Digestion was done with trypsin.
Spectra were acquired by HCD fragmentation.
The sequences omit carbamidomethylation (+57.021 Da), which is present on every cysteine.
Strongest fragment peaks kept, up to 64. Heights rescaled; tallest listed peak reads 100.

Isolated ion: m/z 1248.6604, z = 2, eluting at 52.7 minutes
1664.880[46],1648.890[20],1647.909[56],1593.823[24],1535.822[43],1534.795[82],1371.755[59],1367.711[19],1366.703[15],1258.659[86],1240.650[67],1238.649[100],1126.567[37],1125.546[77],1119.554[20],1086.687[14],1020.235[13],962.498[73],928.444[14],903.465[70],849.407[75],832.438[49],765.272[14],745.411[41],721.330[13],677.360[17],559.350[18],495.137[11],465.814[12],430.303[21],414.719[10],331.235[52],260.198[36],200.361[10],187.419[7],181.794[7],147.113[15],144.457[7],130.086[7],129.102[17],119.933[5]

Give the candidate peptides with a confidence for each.
KIGSGSFGDIYLGANIASGEEVAIK
Posterior probability: 0.99

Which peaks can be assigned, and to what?
129.102 is y1-18, 130.086 is y1-17, 147.113 is y1, 260.198 is y2, 331.235 is y3, 430.303 is y4, 559.350 is y5, 677.360 is b7, 745.411 is y7, 832.438 is y8, 849.407 is b9, 903.465 is y9, 962.498 is b10, 1119.554 is y23-17^2, 1125.546 is b11, 1238.649 is b12, 1240.650 is y13-18, 1258.659 is y13, 1366.703 is b14, 1367.711 is b14 M+1, 1371.755 is y14, 1534.795 is y15, 1593.823 is b16, 1647.909 is y16, 1664.880 is b17

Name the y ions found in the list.
y1, y2, y3, y4, y5, y7, y8, y9, y13, y14, y15 and y16.

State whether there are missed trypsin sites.
1, C-terminal to K1.

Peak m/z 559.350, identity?
The ion y5 accounts for m/z 559.350: the last 5 residues (EVAIK), charge 1+.

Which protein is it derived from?
Casein kinase I isoform epsilon (CSNK1E, P49674), residues 14 to 38.